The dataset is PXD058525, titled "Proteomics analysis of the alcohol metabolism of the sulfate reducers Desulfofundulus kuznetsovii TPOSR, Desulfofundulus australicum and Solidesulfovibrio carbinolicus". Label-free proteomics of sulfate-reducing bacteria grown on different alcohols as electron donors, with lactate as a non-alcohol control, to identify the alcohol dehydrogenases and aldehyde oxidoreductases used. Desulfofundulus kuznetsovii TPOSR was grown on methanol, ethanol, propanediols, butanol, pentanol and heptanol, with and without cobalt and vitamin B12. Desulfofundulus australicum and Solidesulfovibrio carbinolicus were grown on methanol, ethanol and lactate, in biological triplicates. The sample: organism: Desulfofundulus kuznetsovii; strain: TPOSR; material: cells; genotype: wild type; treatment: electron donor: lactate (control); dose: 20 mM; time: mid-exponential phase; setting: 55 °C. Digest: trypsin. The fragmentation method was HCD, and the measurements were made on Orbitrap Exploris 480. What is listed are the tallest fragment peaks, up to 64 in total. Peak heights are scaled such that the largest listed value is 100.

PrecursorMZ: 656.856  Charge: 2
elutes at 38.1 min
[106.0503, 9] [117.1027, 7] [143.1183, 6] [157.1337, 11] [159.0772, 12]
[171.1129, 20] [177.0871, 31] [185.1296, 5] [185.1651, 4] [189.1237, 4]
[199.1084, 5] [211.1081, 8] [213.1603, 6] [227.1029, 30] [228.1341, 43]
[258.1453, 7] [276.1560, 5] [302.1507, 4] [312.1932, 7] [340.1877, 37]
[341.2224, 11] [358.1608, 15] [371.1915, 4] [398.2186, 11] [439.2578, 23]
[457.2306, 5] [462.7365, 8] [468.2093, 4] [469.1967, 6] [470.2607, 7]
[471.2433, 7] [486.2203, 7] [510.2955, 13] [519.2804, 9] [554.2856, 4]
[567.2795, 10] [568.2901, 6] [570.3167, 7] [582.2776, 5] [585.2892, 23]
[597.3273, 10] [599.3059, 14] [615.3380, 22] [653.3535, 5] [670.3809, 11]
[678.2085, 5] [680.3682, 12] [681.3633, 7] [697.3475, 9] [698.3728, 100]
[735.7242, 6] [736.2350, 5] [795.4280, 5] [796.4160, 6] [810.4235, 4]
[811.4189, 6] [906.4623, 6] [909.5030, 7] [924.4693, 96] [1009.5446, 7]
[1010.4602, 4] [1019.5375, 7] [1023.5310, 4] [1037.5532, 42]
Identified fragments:
106.05 → y1
143.12 → VA-CO internal
159.08 → y2-H2O
171.11 → VA internal
177.09 → y2
185.17 → IV-CO internal
199.11 → PE-CO internal
211.11 → b2-NH3
213.16 → IV internal
227.10 → PE internal
228.13 → b2
258.15 → y3-H2O
276.16 → y3
340.19 → IPE internal
341.22 → b3
358.16 → LED internal
371.19 → QLE internal
439.26 → PEIV internal
470.26 → b4
471.24 → LEDI internal
486.22 → QLED internal
510.30 → PEIVA internal
567.28 → b5-H2O
585.29 → b5
597.33 → y6-H2O
615.34 → y6
670.38 → a6
680.37 → b6-H2O
698.37 → b6
795.43 → b7
906.46 → b8-H2O
924.47 → b8
1019.54 → b9-H2O
1037.55 → b9
Best candidate: VQLEDIPEIVAS (prob. 99%)
Elemental formula: C58H97N13O21
Theoretical neutral mass: 1311.6922 Da
Matched intensity: 77%
Neutral mass: 1311.697 Da